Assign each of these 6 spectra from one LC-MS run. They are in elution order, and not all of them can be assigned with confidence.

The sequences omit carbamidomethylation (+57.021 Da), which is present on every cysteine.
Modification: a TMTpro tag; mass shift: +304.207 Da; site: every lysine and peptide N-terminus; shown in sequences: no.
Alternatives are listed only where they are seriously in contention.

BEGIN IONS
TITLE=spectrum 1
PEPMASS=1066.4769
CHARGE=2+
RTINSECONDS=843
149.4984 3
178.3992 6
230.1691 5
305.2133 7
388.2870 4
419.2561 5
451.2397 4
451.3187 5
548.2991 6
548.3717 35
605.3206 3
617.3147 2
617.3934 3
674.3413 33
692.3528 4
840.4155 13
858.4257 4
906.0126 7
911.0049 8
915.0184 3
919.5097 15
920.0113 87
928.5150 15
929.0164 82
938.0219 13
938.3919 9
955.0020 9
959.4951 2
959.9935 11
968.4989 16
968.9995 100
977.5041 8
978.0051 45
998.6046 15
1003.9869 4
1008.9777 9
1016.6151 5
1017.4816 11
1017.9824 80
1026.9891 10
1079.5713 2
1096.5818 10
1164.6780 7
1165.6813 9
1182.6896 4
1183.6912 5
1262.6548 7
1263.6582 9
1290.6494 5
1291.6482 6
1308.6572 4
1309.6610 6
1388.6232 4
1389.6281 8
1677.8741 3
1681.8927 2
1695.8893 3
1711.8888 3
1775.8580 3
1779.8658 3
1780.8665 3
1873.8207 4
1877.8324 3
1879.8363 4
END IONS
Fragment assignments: 451.32: y1 | 548.37: y2 | 1096.58: y6 | 419.26: b1 | 548.30: b2 | 605.32: b3 | 617.39: y3-H3PO4 | 998.60: y6-H3PO4 | 1262.65: y8-H3PO4 | 674.34: b4-H3PO4 | 938.39: b6-H3PO4 | 1017.48: prec-H3PO4(2+) | 305.21: tag ion | 1263.66: y8-H3PO4 M+1
ID: NEGS[Phospho]PS[Phospho]PRQS[Phospho]PK
Match probability: 98%
Mods: phosphorylation on S4, phosphorylation on S6 and phosphorylation on S10; Elemental formula: C68[13C]14H139N20[15N]4O35P3; Monoisotopic mass: 2130.9399 Da; Error: -0.3 ppm; Organism: Homo sapiens

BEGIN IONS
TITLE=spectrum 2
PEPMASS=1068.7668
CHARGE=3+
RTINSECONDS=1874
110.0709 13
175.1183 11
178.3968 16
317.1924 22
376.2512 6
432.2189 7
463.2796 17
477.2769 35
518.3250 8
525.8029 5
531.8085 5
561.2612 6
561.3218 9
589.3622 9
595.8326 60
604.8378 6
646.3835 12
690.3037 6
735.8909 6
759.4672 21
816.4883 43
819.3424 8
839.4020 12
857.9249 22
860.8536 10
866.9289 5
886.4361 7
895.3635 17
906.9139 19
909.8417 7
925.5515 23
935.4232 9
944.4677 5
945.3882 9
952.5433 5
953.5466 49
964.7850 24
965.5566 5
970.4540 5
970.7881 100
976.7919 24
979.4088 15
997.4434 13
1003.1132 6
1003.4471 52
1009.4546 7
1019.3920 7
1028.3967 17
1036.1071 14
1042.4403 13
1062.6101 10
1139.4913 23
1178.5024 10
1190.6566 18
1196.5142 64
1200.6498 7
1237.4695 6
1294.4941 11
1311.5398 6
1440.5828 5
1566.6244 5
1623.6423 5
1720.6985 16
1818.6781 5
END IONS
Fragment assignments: 175.12: y1 | 317.19: y3 | 432.22: y4 | 561.26: y5 | 690.30: y6 | 819.34: y7 | 1237.47: y11 | 1294.49: y12 | 376.25: b1 | 518.33: b3 | 589.36: b4 | 646.38: b5 | 759.47: b6 | 816.49: b7 | 953.55: b8 | 477.28: b8(2+) | 525.80: b9(2+) | 561.32: b10(2+) | 945.39: y9-H3PO4 | 1042.44: y10-H3PO4 | 1139.49: y11-H3PO4 | 1196.51: y12-H3PO4 | 1311.54: y13-H3PO4 | 1440.58: y14-H3PO4 | 1818.68: y18-H3PO4 | 909.84: y18-H3PO4(2+) | 1190.66: b11-H3PO4 | 595.83: b11-H3PO4(2+) | 906.91: b17-H3PO4(2+) | 935.42: b18-H3PO4(2+) | 925.55: a8 | 1036.11: prec-H3PO4(3+) | 110.07: Imm-H
ID: AAAAGLGHPAS[Phospho]PGGS[Phospho]EDGPPGS[Phospho]EEEDAAR
Match probability: 99%
Mods: phosphorylation on S11, phosphorylation on S15 and phosphorylation on S22; Elemental formula: C116[13C]7H194N35[15N]2O57P3; Monoisotopic mass: 3203.2808 Da; Error: -0.7 ppm; Organism: Homo sapiens

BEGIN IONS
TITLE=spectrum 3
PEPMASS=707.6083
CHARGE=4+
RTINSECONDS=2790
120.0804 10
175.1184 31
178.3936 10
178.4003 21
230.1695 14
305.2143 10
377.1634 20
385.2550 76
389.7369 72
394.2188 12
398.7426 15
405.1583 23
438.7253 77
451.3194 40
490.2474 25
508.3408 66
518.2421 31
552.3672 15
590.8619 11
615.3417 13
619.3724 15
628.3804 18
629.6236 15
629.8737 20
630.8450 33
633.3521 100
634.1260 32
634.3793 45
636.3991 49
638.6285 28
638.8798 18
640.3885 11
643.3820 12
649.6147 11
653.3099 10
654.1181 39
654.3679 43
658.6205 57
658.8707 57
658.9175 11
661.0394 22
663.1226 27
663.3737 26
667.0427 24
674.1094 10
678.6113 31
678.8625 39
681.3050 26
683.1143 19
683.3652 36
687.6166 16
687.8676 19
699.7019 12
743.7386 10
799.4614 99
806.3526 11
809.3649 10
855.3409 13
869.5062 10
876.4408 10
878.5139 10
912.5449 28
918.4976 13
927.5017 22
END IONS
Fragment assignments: 175.12: y1 | 385.26: y3 | 876.44: y7 | 438.73: y7(2+) | 699.70: y15(3+) | 630.85: b6(2+) | 389.74: y7-H3PO4(2+) | 633.35: b4-H3PO4 | 927.50: b12-H3PO4(2+) | 683.11: prec-H3PO4(4+) | 305.21: tag ion | 683.37: prec-H3PO4(4+) M+1
ID: SGTT[Phospho]PKPVINST[Phospho]PGRT[Phospho]PLR
Match probability: 15%
Lower-ranked matches: S[Phospho]GTTPKPVINST[Phospho]PGRT[Phospho]PLR - 5%; SGTT[Phospho]PKPVINS[Phospho]TPGRT[Phospho]PLR - 5%
Positional isomers that this scan does not fully resolve.

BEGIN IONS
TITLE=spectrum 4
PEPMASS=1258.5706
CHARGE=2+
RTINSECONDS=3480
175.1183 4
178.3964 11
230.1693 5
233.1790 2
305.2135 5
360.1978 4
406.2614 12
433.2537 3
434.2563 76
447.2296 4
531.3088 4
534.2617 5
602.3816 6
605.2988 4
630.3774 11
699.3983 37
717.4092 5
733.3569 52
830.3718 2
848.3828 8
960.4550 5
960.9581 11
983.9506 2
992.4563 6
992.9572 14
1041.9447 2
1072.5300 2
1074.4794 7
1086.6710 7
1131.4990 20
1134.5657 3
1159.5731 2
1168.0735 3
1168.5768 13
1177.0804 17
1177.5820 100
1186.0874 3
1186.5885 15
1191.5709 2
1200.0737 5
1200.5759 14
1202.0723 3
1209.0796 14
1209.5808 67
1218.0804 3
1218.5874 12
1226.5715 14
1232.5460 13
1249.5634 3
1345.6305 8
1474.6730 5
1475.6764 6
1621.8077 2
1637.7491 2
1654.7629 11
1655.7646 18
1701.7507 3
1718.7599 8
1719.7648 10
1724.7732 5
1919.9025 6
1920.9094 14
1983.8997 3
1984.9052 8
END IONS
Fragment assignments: 175.12: y1 | 360.20: y4 | 447.23: y5 | 534.26: y6 | 605.30: y7 | 733.36: y9 | 848.38: y10 | 1074.48: y12 | 1131.50: y13 | 1232.55: y14 | 1345.63: y15 | 1474.67: y16 | 1718.76: y18 | 434.26: b1 | 531.31: b2 | 630.38: b3 | 830.37: y10-H2O | 1654.76: y18-CH4SO | 1983.90: y21-H3PO4 | 992.46: y21-H3PO4(2+) | 699.40: b4-H3PO4 | 1072.53: b7-H3PO4 | 406.26: a1 | 602.38: a3 | 1209.08: prec-H3PO4(2+) | 1249.56: prec-NH3(2+) | 305.21: tag ion | 992.96: y21-H3PO4(2+) M+1 | 1209.58: prec-H3PO4(2+) M+1 | 1475.68: y16 M+1 | 1655.76: y18-CH4SO M+1 | 1719.76: y18 M+1 | 1984.91: y21-H3PO4 M+1
ID: EPVS[Phospho]PM[Oxidation]ELTGPEDGAASSGAGR as its M+1 isotope
Match probability: 99%
Mods: phosphorylation on S4 and oxidation on M6; Elemental formula: C94[13C]7H165N26[15N]2O42PS; Monoisotopic mass: 2514.1270 Da; Organism: Homo sapiens

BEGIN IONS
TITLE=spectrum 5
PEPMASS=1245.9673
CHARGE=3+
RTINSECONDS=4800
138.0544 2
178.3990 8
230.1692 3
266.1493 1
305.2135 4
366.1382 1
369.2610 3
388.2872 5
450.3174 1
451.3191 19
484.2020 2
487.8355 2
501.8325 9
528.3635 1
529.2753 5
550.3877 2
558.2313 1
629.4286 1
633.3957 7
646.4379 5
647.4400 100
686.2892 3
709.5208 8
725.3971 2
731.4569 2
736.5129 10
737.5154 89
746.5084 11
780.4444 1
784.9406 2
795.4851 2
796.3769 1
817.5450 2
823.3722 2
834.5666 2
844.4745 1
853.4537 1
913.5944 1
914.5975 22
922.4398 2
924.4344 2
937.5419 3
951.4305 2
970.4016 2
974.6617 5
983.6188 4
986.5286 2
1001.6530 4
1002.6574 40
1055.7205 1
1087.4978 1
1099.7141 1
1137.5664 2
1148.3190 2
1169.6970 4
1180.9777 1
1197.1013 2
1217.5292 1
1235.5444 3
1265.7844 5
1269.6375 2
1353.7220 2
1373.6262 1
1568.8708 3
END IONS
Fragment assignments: 451.32: y1 | 550.39: y2 | 647.44: y3 | 746.51: y4 | 817.55: y5 | 914.60: y6 | 737.52: b1 | 369.26: b1(2+) | 834.57: b2 | 1002.66: b4 | 501.83: b4(2+) | 1099.71: b5 | 780.44: b9(2+) | 844.47: b10(2+) | 629.43: y3-H2O | 983.62: y7-H3PO4 | 1169.70: y8-H3PO4 | 1568.87: y12-H3PO4 | 784.94: y12-H3PO4(2+) | 1265.78: b7-H3PO4 | 633.40: b7-H3PO4(2+) | 731.46: b9-H3PO4(2+) | 795.49: b10-H3PO4(2+) | 986.53: b13-H3PO4(2+) | 709.52: a1 | 974.66: a4 | 266.15: int(PPA) | 558.23: int(PPS[Phospho]PV) | 686.29: int(PPS[Phospho]PVQ) | 305.21: tag ion
ID: KPPAPPS[Phospho]PVQSQS[Phospho]PSTNWS[Phospho]PAVPVK
Match probability: 90%
Lower-ranked matches: KPPAPPS[Phospho]PVQS[Phospho]QSPSTNWS[Phospho]PAVPVK - 10%
Positional isomers that this scan does not fully resolve.
Mods: phosphorylation on S7, phosphorylation on S13 and phosphorylation on S19; Elemental formula: C141[13C]21H261N34[15N]6O53P3; Monoisotopic mass: 3734.8697 Da; Error: +2.8 ppm; Organism: Homo sapiens

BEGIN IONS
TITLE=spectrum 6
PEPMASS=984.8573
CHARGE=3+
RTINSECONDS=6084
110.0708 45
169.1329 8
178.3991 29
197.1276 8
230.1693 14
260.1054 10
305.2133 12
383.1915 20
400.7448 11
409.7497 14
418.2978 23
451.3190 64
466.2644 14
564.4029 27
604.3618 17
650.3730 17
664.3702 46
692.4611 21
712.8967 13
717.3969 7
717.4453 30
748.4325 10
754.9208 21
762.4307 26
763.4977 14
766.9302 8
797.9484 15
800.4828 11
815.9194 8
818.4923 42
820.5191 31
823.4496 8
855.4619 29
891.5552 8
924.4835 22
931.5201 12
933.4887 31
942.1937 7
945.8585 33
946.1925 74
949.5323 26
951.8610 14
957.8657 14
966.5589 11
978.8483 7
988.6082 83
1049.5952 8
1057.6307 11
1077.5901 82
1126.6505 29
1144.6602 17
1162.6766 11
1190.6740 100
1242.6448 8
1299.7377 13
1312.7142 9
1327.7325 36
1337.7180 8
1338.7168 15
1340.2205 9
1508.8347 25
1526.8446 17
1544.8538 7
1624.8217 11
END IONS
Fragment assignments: 451.32: y1 | 564.40: y2 | 692.46: y3 | 763.50: y4 | 820.52: y5 | 891.56: y6 | 988.61: y7 | 1242.64: y9 | 1624.82: y13 | 418.30: b1 | 604.36: b3 | 717.45: b4 | 818.49: b5 | 949.53: b6 | 1077.59: b7 | 1190.67: b8 | 1327.73: b9 | 664.37: b9(2+) | 712.90: b10(2+) | 762.43: b11(2+) | 797.95: b12(2+) | 855.46: b13(2+) | 1057.63: y8-H3PO4 | 1144.66: y9-H3PO4 | 1526.84: y13-H3PO4 | 800.48: b5-H2O | 931.52: b6-H2O | 933.49: b15-H3PO4(2+) | 1049.60: a7 | 1162.68: a8 | 1299.74: a9 | 951.86: prec-H3PO4(3+) | 978.85: prec-NH3(3+) | 169.13: int(PV-CO) | 197.13: int(PV) | 260.11: int(MQ) | 383.19: int(PVAD) | 110.07: Imm-H | 305.21: tag ion
ID: LGELTMQLHPVADSS[Phospho]PAGAQIK as its M+1 isotope
Match probability: 95%
Mods: phosphorylation on S15; Elemental formula: C114[13C]14H214N29[15N]4O41PS; Monoisotopic mass: 2950.5484 Da; Organism: Homo sapiens

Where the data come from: Sample species: Homo sapiens. Sample conditions: extract: phosphopeptide enrichment (Fe-NTA). Proteolytic enzyme: trypsin. Acquisition: HCD on Orbitrap Fusion Lumos.